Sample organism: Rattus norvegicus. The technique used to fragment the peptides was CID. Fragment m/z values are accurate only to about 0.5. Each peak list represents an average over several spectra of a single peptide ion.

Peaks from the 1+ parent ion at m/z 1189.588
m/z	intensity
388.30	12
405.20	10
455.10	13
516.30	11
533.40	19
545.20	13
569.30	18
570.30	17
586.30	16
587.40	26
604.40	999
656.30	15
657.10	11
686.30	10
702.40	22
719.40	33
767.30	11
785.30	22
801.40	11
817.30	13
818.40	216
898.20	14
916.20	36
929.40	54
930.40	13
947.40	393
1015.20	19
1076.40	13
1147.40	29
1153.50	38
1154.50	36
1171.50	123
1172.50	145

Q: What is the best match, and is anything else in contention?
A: IEEVDAQMVR
How sure: high

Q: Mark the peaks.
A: y5 = 604.40, y6 = 719.40, b7 = 785.30, y7 = 818.40, y8 = 947.40, precursor-H2O = 1171.50, precursor-NH3 = 1172.50

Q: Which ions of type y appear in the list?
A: y5, y6, y7 and y8.